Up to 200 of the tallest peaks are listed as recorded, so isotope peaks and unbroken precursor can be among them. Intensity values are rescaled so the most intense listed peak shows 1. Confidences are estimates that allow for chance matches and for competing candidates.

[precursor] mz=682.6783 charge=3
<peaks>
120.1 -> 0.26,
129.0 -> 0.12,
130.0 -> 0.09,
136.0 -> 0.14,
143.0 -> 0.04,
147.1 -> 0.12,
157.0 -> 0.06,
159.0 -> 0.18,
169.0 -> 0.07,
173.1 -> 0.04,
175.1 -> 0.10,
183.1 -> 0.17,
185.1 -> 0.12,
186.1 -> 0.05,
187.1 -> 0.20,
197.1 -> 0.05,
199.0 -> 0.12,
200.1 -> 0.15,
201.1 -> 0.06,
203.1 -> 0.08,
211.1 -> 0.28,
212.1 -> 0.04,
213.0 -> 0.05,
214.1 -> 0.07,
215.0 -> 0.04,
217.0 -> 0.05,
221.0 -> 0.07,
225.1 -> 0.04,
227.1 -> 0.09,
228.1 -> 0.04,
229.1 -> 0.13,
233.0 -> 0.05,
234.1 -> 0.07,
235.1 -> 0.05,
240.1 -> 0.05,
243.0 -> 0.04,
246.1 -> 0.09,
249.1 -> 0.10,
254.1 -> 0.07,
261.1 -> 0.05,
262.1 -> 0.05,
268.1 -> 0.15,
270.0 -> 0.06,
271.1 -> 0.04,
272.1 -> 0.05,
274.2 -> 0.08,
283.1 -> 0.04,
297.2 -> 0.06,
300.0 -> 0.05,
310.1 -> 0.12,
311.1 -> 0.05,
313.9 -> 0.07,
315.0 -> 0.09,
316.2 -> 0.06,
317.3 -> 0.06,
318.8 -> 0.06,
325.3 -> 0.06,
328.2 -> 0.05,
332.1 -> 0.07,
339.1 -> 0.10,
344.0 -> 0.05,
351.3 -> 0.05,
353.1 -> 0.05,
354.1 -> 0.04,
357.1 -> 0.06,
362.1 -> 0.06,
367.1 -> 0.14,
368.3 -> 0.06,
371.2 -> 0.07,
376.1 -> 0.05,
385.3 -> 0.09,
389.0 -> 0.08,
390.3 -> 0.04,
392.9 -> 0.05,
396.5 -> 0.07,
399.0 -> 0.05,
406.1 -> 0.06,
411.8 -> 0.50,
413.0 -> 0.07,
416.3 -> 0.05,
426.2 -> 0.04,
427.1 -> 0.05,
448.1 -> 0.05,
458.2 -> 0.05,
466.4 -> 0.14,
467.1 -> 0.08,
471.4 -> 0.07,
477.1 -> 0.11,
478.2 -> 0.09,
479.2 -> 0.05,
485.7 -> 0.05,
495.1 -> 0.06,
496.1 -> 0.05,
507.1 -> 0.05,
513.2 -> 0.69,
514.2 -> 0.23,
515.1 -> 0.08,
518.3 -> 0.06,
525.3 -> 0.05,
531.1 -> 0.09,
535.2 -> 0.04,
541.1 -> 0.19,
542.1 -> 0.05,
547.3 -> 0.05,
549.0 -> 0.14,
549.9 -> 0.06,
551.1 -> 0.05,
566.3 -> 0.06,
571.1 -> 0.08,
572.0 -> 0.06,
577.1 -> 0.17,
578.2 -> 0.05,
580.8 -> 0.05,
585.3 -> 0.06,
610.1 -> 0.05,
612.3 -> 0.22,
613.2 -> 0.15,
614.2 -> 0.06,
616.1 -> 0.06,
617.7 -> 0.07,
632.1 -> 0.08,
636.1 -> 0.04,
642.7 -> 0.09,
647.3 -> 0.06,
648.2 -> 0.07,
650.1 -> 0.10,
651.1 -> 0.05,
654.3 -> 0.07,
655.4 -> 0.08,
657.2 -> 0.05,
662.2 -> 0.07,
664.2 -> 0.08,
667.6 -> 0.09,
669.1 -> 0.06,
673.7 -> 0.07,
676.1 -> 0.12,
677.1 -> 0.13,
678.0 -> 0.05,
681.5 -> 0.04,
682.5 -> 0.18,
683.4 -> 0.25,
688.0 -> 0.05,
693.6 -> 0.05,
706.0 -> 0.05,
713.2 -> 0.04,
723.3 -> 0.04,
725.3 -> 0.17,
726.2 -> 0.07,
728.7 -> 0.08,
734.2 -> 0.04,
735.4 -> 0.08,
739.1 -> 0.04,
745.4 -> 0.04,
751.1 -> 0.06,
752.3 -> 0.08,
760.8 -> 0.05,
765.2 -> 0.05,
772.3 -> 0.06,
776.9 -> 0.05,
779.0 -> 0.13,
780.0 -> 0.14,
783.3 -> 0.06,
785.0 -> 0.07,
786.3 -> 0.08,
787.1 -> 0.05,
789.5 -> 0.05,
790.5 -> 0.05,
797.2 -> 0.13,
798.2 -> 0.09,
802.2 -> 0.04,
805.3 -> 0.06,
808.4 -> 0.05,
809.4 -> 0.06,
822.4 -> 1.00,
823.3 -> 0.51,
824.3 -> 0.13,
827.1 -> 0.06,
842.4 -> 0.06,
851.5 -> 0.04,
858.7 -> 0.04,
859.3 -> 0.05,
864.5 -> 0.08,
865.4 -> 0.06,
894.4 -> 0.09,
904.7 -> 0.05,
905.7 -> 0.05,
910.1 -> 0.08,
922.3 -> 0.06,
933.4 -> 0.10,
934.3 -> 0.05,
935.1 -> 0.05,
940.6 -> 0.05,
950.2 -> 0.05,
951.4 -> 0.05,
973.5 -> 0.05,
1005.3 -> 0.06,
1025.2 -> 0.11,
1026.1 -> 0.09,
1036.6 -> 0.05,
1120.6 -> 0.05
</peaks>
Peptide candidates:
  DSEGC(+57.02)TFLDAQPLVPAVVK (0.99)
Mods: carbamidomethylation on C5
Precursor error: -0.4 ppm
Bond coverage: 11 of 18
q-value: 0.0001
Organism: Drosophila melanogaster
Observed mass: 2045.013 Da
Order taken from the database: D1-G4, L8-D9, A10-Q11, P15-V17
Interpreted peaks: y1+ = 147.1 | y2+ = 246.1 | b4+ = 389.0 | y8++ = 411.8 | y5+ = 513.2 | y5+ isotope = 514.2 | b5+ = 549.0 | b5+ isotope = 549.9 | y6+ = 612.3 | b6+ = 650.1 | b6+ isotope = 651.1 | y7+ = 725.3 | y7+ isotope = 726.2 | b7+ = 797.2 | y8+ = 822.4 | y8+ isotope = 823.3 | y9-NH3+ = 933.4 | y9-NH3+ isotope = 934.3 | b9+ = 1025.2

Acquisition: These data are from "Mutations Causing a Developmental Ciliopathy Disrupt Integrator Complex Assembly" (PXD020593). Organisms in this study: Drosophila melanogaster and Homo sapiens. The sample: strain: S2. Proteins were cut into peptides with trypsin. Spectra from Orbitrap Fusion. Low-resolution MS/MS; allow 0.5 m/z on fragment masses.